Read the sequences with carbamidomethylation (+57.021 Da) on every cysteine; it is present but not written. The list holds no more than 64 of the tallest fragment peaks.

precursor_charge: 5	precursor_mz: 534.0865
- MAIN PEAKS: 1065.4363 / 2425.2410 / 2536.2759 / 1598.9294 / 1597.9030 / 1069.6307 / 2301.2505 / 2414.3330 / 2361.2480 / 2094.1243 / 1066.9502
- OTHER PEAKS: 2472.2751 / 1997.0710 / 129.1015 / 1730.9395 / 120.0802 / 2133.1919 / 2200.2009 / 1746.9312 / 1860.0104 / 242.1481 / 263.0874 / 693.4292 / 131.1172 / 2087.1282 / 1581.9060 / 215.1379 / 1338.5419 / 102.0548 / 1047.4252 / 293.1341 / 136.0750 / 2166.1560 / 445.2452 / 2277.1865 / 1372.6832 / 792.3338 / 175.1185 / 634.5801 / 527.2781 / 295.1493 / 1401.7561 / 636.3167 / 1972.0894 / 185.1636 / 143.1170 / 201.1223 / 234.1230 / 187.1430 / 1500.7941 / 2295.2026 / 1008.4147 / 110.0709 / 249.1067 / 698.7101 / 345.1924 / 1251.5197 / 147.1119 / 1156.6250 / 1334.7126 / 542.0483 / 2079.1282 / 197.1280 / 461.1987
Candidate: LQMEAPHIIVGTPGRVFDM[+15.9949]LNRR [medium]; LQM[+15.9949]EAPHIIVGTPGRVFDMLNRR [very low]
Neutral mass: 2665.396 Da
Peak identities, assuming the first: 2425.2410 y21; 2536.2759 y22-NH3; 2361.2480 y21-CH4SO; 2094.1243 y18; 1997.0710 y17; 120.0802 immonium F; 1746.9312 y15; 1860.0104 y16; 242.1481 b2; 102.0548 immonium E; 2277.1865 y20-NH3; 175.1185 y1; 110.0709 immonium H; 698.7101 y18 3+; 345.1924 a3

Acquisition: The study covers Homo sapiens and Mus musculus. Protein cleavage by trypsin. The software merged each recognised isotope cluster into one peak at charge 1.